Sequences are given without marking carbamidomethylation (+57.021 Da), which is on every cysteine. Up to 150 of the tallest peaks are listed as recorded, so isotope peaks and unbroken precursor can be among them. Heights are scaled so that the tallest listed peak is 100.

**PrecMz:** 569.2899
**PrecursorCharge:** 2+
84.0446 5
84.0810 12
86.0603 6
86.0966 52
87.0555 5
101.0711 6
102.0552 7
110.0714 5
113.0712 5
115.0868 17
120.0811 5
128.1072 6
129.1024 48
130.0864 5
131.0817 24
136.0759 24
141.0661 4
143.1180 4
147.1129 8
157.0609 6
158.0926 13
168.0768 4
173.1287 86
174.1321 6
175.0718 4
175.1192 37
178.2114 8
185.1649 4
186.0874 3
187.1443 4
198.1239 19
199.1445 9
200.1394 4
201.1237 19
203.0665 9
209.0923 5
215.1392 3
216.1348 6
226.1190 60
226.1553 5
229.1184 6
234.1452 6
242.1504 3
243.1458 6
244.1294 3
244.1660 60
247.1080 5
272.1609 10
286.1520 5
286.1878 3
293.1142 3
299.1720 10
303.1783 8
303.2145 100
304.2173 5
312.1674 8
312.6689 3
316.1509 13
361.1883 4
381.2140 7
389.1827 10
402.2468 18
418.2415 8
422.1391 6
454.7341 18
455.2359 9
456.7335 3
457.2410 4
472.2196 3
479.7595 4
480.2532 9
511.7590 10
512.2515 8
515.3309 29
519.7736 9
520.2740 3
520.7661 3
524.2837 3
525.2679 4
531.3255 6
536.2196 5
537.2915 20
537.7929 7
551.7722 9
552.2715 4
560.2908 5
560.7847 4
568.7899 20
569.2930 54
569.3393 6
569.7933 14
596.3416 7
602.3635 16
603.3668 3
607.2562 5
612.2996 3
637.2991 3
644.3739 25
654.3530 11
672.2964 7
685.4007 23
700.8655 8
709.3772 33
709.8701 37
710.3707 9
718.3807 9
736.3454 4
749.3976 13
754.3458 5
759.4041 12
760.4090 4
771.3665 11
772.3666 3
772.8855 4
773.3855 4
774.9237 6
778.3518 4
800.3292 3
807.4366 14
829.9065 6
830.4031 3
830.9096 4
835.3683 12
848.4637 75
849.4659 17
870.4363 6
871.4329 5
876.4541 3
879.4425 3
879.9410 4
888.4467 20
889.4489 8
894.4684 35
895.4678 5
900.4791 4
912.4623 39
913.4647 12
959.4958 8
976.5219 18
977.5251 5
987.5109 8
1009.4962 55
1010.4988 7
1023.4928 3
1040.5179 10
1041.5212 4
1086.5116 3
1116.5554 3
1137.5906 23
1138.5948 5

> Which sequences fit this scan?
- PQYM(+15.99)AIDKR [99%]

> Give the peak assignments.
y1 at 175.1192, y2 at 303.2145, y3 at 418.2415, y4 at 531.3255, y5 at 602.3635, y6 at 749.3976, y7 at 912.4623, y7^2 at 456.7335, y8 at 1040.5179, y8^2 at 520.7661, b2 at 226.1190, b3 at 389.1827, b4 at 536.2196, b5 at 607.2562, b7 at 835.3683, y1-NH3 at 158.0926, y2-NH3 at 286.1878, y6-CH4SO at 685.4007, y7-CH4SO at 848.4637, y8-CH4SO at 976.5219, y8-NH3 at 1023.4928, y8-H2O^2 at 511.7590, y8-NH3^2 at 512.2515, b2-NH3 at 209.0923, b4-CH4SO at 472.2196, b7-CH4SO at 771.3665, a2 at 198.1239, a3 at 361.1883, precursor-CH4SO^2 at 537.2915, precursor-H2O^2 at 560.2908, precursor^2 at 569.2930, imm. Q-NH3 at 84.0446, imm. K-NH3 at 84.0810, imm. L/I at 86.0966, imm. Q at 101.0711, imm. Y at 136.0759, y2 M+1 at 304.2173, y7^2 M+1 at 457.2410, precursor-CH4SO^2 M+1 at 537.7929, precursor-H2O^2 M+1 at 560.7847, precursor^2 M+1 at 569.7933, y5 M+1 at 603.3668, b7-CH4SO M+1 at 772.3666, y7-CH4SO M+1 at 849.4659, y7 M+1 at 913.4647, y8-CH4SO M+1 at 977.5251, y8 M+1 at 1041.5212

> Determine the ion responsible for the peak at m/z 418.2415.
The peak at m/z 418.2415 is y3: the last 3 residues (DKR), charge 1+.

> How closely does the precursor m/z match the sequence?
The theoretical m/z is 569.2897, which gives an error of +0.4 ppm.